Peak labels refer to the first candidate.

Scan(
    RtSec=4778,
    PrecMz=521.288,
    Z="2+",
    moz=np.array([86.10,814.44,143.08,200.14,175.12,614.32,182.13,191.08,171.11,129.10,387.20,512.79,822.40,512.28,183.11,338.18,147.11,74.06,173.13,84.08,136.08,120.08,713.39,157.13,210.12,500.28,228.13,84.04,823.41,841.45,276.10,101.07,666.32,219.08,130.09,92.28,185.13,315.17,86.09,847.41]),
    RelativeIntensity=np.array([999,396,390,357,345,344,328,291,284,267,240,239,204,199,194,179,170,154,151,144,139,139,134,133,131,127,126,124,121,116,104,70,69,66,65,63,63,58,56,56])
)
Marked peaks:
* 175.12 = y1 +R
* 387.20 = y3 +PD
* 500.28 = y4 +L
* 614.32 = y5 +N
* 713.39 = y6 +V
* 814.44 = y7 +T
* 228.13 = b2 +QV
* 210.12 = b2-18
* 101.07 = a1
* 200.14 = a2
* 512.28 = parent-18^2
* 315.17 = int. TVN
* 74.06 = T immonium
* 84.04 = Q-17 immonium
* 86.10 = L/I immonium
* 512.79 = parent-18^2 13C
Call: QVTVNLPDR (confidence 99%)
Elemental formula: C44H76N14O15
Bonds covered: 6 of 8
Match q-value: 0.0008
Neutral mass: 1040.561 Da
Order not shown by the fragments: Q1-V2, P7-D8

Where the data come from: Sample conditions: organism: Thalassiosira pseudonana; strain: CCMP1335; material: whole cells; treatment: zinc added (no cobalt); time: log phase; medium: EDTA-buffered trace metal seawater medium. Proteolytic enzyme: trypsin. The peptides were measured on Q Exactive.